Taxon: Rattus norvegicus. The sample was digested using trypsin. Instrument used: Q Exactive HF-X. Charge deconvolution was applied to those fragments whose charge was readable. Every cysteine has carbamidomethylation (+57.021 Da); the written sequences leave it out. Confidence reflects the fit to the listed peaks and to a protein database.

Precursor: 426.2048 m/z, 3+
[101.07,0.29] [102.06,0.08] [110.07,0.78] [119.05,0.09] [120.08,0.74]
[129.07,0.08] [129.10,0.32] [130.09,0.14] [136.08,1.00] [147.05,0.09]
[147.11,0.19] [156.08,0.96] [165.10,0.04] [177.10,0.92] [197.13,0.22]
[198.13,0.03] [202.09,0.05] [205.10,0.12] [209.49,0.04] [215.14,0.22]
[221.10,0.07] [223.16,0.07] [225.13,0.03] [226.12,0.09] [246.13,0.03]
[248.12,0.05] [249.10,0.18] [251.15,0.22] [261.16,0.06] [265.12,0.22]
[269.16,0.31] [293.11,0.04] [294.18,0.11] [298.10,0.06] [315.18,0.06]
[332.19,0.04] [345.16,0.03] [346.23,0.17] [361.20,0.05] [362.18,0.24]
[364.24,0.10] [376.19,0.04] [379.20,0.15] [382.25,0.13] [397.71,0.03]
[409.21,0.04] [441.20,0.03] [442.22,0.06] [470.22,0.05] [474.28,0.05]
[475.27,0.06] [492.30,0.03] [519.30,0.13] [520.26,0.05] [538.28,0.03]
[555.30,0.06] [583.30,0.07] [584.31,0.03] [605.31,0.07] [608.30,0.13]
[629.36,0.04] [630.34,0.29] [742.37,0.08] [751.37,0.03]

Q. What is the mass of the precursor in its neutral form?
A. Using (m/z − 1.00728) × 3, the mass is 1275.593 Da.

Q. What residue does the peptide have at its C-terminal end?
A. K, that is, lysine.

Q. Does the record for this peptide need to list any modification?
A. No, nothing to report.

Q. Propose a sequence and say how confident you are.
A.
1. YEIEHCLANK (99%)

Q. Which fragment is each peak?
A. 136.08 immonium Y; 110.07 immonium H; 129.10 y1-H2O; 265.12 a2; 147.11 y1; 130.09 y1-NH3; 742.37 y6; 102.06 immonium E; 605.31 y5; 261.16 y2; 293.11 b2; 332.19 y3; 345.16 int(CLA)